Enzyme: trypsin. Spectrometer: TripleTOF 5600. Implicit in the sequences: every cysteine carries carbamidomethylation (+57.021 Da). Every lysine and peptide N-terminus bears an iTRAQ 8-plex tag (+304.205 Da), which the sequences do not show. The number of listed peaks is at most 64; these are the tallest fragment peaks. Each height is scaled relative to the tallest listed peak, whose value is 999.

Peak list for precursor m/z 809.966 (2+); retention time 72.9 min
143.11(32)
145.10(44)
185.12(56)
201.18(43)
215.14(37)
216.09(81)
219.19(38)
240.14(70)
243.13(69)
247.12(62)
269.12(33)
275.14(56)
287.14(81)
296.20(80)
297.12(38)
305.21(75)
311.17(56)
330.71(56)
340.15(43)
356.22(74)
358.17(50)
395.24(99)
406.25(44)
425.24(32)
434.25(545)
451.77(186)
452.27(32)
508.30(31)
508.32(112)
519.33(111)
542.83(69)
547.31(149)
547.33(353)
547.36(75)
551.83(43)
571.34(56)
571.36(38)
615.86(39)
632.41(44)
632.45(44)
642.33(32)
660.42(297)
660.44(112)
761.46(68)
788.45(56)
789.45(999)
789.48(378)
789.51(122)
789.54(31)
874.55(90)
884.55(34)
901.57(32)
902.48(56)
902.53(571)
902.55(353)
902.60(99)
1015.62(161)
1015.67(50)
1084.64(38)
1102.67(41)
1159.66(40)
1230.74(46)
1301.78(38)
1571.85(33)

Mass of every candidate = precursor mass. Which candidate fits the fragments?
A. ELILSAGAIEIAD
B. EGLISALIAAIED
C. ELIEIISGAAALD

Answer: C
Matched b and y ions: 4 for A, 2 for B and 9 for C.

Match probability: 0.99
Marked peaks: 185.12 -> AL internal, 215.14 -> IE-CO internal, 216.09 -> SGA internal, 243.13 -> IE internal, 247.12 -> y2+, 305.21 -> whole tag, 356.22 -> LIE internal, 406.25 -> a1+, 434.25 -> b1+, 519.33 -> a2+, 547.33 -> b2+, 632.41 -> a3+, 660.42 -> b3+, 789.45 -> b4+, 874.55 -> a5+, 884.55 -> b5-H2O+, 902.55 -> b5+, 1015.62 -> b6+, 1084.64 -> b7-H2O+, 1102.67 -> b7+, 1159.66 -> b8+, 1230.74 -> b9+, 1301.78 -> b10+